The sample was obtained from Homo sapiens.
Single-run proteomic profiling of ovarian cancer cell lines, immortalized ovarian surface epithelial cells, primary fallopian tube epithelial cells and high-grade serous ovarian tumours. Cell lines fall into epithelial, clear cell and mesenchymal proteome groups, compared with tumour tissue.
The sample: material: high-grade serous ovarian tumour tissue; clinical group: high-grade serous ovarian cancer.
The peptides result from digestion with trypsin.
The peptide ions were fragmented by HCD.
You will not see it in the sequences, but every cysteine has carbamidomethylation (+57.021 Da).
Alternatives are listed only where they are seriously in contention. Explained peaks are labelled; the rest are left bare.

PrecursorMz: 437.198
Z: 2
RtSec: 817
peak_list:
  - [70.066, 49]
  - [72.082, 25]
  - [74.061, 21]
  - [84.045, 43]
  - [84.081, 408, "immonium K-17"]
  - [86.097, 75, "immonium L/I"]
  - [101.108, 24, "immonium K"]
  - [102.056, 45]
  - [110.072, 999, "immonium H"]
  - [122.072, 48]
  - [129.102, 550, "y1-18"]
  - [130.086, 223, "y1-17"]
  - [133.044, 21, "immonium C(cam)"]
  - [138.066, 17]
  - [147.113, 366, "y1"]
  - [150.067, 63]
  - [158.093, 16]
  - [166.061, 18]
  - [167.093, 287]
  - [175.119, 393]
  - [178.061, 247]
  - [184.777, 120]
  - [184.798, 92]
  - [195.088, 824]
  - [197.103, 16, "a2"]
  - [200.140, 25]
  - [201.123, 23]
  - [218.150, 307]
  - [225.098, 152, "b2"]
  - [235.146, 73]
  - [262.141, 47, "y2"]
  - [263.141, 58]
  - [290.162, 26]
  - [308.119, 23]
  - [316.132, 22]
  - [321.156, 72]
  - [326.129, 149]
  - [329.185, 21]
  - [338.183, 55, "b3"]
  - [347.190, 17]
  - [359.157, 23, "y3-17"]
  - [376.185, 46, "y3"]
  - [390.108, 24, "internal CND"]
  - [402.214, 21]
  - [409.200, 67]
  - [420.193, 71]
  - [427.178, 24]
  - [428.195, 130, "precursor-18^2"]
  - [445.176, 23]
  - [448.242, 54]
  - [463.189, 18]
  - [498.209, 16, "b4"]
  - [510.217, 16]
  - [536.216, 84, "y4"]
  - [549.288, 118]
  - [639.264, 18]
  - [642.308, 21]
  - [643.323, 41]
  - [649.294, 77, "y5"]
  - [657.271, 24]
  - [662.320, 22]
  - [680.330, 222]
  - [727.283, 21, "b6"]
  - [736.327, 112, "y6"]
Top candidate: HSICNDK
Certainty: secure
Alternative assignments: none found
Explained intensity: 47% | From protein: Sterile alpha motif domain-containing protein 9-like (SAMD9L, Q8IVG5) | Organism: Homo sapiens | Neutral mass: 872.381 Da